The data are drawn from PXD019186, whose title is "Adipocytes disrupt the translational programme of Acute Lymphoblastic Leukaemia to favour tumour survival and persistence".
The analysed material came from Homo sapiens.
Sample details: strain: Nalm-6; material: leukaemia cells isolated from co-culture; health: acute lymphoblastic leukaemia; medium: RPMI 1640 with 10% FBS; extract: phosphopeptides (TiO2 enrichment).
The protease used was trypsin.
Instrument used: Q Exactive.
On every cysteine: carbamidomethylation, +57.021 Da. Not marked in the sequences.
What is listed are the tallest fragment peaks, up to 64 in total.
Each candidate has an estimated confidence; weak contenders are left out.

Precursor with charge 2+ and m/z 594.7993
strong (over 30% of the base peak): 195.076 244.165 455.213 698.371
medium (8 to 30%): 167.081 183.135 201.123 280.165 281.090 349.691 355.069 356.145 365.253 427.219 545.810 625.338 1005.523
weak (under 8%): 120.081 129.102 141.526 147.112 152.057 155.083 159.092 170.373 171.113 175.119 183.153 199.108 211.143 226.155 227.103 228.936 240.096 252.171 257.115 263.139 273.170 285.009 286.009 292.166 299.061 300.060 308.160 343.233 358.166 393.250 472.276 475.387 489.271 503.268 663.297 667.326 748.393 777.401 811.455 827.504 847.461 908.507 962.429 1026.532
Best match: LS(+79.97)PIPEEVPK, 99%
Mods: phosphorylation on S2
Molecular formula: C51H86N11O19P
Precursor error: +0.1 ppm
Matched intensity: 53%
Bond coverage: 7 of 9
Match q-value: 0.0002
Residues the ladder does not order: L1-S2, P5-E6
What each peak is:
| m/z | ion |
|---|---|
| 129.102 | y1-H2O |
| 147.112 | y1 |
| 226.155 | y2-H2O |
| 244.165 | y2 |
| 280.165 | b3-H3PO4 |
| 281.090 | b2 |
| 343.233 | y3 |
| 349.691 | y6(2+) |
| 356.145 | PEE internal |
| 393.250 | b4-H3PO4 |
| 455.213 | PEEV internal |
| 472.276 | y4 |
| 489.271 | y9-H3PO4(2+) |
| 545.810 | prec-H3PO4(2+) |
| 698.371 | y6 |
| 748.393 | b7-H3PO4 |
| 811.455 | y7 |
| 847.461 | b8-H3PO4 |
| 908.507 | y8 |